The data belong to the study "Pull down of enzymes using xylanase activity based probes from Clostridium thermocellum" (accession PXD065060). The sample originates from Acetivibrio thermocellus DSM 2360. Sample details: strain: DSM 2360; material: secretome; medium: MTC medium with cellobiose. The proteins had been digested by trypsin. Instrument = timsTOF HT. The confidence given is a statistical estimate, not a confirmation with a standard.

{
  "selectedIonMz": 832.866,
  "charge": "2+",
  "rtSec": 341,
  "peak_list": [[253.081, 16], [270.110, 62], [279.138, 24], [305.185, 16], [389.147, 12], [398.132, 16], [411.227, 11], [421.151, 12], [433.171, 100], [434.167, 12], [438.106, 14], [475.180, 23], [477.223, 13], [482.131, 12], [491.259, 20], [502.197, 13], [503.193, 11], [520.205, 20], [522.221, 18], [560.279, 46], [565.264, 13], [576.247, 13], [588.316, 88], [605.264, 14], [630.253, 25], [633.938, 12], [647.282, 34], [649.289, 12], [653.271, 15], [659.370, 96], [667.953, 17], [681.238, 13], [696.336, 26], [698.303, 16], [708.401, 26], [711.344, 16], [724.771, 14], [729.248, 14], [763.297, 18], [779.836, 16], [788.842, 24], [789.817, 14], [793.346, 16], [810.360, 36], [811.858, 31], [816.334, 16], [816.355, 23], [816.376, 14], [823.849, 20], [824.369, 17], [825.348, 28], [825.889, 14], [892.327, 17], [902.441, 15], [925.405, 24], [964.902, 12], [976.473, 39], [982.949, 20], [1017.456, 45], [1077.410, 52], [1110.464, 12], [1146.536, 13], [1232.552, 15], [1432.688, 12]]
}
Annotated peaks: 253.08 (b2-NH3+), 270.11 (b2+), 305.19 (y3+), 433.17 (b3+), 491.26 (y4+), 502.20 (b4-H2O+), 520.21 (b4+), 588.32 (y5+), 630.25 (b5-H2O+), 698.30 (y12++), 763.30 (b6+), 823.85 (prec-H2O++), 892.33 (b7+), 902.44 (y8+), 1017.46 (y9+), 1077.41 (b9+), 1232.55 (y11+)
Sequences that fit: {"[+26.0157]-ENYSQDENAPWASK": "90%"}
Modifications: an acetaldehyde adduct on the N-terminus
Calculated monoisotopic mass: 1663.7114 Da
Bonds covered: 9 of 13
Organism: Acetivibrio thermocellus
Measured neutral mass: 1663.717 Da